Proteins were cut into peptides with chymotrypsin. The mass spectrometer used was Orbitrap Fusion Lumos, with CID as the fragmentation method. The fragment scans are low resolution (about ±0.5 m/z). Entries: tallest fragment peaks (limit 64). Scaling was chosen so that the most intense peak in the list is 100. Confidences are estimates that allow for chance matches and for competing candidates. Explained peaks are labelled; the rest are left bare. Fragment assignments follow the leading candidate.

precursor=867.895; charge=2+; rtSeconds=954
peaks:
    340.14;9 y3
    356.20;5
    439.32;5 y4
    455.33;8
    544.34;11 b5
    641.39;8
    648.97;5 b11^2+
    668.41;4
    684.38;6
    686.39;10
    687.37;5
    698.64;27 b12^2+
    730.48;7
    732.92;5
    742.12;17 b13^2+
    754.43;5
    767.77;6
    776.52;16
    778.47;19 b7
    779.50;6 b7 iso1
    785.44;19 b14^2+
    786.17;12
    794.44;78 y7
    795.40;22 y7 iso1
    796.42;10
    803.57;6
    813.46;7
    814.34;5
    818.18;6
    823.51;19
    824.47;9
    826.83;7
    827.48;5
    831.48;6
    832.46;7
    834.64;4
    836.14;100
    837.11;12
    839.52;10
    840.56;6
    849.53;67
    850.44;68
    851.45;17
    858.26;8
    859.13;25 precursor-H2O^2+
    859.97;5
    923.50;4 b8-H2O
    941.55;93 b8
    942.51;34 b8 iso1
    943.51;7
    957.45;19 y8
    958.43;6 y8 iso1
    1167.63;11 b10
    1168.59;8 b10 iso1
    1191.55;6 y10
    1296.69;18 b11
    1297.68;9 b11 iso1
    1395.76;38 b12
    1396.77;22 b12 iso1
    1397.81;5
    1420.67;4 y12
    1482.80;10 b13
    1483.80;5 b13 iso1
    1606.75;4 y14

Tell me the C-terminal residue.
Methionine, i.e. M.

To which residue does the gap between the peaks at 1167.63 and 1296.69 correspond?
A residue mass of 129.04, that of glutamate (E), matches the observed gap of 129.06.

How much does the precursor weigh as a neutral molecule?
1733.775 Da, i.e. (m/z − 1.00728) × 2.

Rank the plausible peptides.
KGETKSFYPEEVSSM[Oxidation] - very strong, 99%

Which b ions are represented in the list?
b5, b7, b8, b10, b11, b12, b13 and b14.